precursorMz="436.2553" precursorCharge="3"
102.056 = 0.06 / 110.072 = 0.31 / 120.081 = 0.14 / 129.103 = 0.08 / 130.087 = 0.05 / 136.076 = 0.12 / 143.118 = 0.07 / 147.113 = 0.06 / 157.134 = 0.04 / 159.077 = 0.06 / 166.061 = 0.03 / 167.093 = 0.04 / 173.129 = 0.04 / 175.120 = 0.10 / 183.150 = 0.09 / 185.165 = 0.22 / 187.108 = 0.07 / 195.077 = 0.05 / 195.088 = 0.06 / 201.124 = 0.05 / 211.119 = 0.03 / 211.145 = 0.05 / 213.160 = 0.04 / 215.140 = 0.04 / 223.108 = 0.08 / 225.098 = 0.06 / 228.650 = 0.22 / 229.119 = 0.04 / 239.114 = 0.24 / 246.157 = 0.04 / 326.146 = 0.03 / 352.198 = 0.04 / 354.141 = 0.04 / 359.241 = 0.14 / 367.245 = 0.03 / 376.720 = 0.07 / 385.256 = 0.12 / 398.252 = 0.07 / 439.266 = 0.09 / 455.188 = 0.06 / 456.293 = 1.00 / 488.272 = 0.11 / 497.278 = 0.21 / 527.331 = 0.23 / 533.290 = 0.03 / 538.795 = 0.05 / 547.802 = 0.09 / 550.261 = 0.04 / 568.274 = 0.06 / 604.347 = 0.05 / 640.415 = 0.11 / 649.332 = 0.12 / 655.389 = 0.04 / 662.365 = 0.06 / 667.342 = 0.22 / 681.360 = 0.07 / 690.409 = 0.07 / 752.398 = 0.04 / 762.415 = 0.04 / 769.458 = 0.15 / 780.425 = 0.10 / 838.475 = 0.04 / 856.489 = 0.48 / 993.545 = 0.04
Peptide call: VLTHSELAPLRA
Certainty: 99%
Other candidates: none in contention
Molecular formula: C58H99N17O17 | Theoretical neutral mass: 1305.7405 Da | Share of listed intensity explained: 74% | Bond coverage: 10 of 11 | From protein: SPARC-like protein 1 (SPARCL1, Q14515) | Organism: Homo sapiens
Peak identities: 456.293 y4, 856.489 y8, 110.072 immonium H, 239.114 internal TH, 527.331 y5, 228.650 y4^2, 185.165 a2, 667.342 b6, 497.278 y9^2, 769.458 y7, 359.241 y3, 649.332 b6-18, 488.272 y9-18^2, 640.415 y6, 780.425 b7, 183.150 internal PL-28, 547.802 y10^2, 439.266 y4-17, 376.720 y7-17^2, 225.098 internal HS, 102.056 immonium E, 455.188 internal THSE, 604.347 y11^2, 538.795 y10-18^2, 211.145 internal PL, 215.140 internal LT, 762.415 b7-18, 352.198 internal LTH, 213.160 b2, 354.141 internal HSE, 993.545 y9, 838.475 y8-18, 246.157 y2, 367.245 internal PLR, 211.119 internal TH-28, 326.146 internal THS

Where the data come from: Sample origin: Homo sapiens. Recorded for this sample: material: stimulated saliva; extract: LysC and trypsin digest; method: nano-LC C18 reversed phase, Q Exactive HF, top12 DDA HCD. Fragmentation was done with HCD.